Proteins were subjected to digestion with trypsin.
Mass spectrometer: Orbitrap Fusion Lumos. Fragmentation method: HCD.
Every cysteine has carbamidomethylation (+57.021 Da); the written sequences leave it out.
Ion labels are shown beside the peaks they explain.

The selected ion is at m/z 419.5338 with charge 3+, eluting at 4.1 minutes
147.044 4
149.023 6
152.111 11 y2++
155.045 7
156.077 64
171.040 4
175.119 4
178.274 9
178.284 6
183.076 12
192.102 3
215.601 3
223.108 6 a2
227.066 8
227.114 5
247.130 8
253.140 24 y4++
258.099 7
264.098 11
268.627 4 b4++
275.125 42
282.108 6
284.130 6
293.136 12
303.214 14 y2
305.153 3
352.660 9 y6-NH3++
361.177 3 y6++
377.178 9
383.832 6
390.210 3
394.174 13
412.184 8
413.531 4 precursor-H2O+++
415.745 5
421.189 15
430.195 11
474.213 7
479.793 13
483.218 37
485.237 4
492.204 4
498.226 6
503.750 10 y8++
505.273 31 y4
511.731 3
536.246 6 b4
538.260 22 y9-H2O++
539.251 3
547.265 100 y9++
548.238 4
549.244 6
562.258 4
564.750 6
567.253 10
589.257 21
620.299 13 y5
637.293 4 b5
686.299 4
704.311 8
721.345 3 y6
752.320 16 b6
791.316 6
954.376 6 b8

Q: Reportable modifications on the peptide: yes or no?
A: None.

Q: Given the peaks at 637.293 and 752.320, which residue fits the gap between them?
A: The gap is 115.027, which matches aspartate (D), residue mass 115.027.

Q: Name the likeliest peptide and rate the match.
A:
- YSRETDSDRK, probability 99%